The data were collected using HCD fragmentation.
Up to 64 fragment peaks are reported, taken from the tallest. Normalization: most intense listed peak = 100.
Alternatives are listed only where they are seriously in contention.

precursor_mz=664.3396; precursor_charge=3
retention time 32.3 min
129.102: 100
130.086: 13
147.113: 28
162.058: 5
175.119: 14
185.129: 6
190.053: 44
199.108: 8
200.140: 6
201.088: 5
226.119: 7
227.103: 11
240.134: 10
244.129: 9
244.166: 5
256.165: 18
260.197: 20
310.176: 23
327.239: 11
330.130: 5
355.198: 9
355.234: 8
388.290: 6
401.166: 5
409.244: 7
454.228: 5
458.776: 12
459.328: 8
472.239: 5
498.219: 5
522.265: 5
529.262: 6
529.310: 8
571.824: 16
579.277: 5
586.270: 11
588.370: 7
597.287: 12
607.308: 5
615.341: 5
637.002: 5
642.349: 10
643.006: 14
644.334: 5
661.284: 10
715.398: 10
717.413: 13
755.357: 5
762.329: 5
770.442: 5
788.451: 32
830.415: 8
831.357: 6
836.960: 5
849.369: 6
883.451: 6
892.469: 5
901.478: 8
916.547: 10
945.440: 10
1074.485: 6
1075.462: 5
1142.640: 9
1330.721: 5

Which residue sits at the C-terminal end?
Lysine, symbol K.

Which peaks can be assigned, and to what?
- 147.113: y1+ +K
- 260.197: y2+ +L
- 388.290: y3+ +K
- 459.328: y4+ +A
- 588.370: y5+ +E
- 717.413: y6+ +E
- 788.451: y7+ +A
- 916.547: y8+ +K
- 458.776: y8++
- 1142.640: y10+ +PE
- 571.824: y10++
- 615.341: y11++ +S
- 1330.721: y12+ +T
- 715.398: y13++ +V
- 836.960: y15++ +DK
- 901.478: y16++ +E
- 190.053: b1+ +[Acetyl]-M[Oxidation]
- 661.284: b5+
- 762.329: b6+ +T
- 849.369: b7+ +S
- 1075.462: b9+ +PE
- 129.102: y1-H2O+
- 130.086: y1-NH3+
- 770.442: y7-H2O+
- 892.469: y16-H2O++
- 498.219: b4-CH4SO+
- 597.287: b5-CH4SO+
- 831.357: b7-H2O+
- 162.058: a1+
- 643.006: precursor-CH4SO+++
- 199.108: PE-CO internal
- 200.140: KA internal
- 201.088: AE internal
- 227.103: PE internal
- 244.129: DK internal
- 330.130: AEE internal
- 355.198: PEK internal
- 401.166: AEEA internal
- 472.239: EDKV internal

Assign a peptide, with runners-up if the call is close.
1) [Acetyl]-M[Oxidation]EDKVTSPEKAEEAKLK, 99%